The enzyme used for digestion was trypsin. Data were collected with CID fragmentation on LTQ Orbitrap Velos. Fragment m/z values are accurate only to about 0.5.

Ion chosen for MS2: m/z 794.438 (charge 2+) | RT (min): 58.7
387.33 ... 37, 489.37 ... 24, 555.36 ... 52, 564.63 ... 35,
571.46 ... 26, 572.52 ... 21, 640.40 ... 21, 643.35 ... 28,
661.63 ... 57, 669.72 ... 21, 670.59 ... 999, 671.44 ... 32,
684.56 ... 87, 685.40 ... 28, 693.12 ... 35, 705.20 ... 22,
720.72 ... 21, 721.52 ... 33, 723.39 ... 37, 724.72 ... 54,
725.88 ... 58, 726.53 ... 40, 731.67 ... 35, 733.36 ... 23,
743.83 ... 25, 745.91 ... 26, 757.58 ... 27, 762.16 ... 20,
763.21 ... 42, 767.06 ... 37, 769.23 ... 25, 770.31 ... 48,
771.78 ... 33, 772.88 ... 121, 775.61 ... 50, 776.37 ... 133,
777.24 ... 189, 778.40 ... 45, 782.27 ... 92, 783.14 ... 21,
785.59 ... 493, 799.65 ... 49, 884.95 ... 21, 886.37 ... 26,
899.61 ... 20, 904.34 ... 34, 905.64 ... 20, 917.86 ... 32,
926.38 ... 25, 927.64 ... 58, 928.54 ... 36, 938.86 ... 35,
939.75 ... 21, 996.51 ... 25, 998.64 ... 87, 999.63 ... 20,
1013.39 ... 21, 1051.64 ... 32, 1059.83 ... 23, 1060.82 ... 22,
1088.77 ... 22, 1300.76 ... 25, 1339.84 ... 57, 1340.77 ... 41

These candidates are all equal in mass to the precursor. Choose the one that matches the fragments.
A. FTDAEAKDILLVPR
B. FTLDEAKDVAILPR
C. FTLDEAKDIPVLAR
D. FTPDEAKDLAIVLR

Result: D, FTPDEAKDLAIVLR.

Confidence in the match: confident
Peak labels: 387.33 y3+ | 571.46 y5+ | 643.35 b6-H2O+ | 670.59 y12++ | 684.56 y6+ | 685.40 y6+ iso1 | 785.59 parent-H2O++ | 799.65 y7+ | 886.37 b8-H2O+ | 927.64 y8+ | 928.54 y8+ iso1 | 998.64 y9+ | 1300.76 b12+ | 1339.84 y12+ | 1340.77 y12+ iso1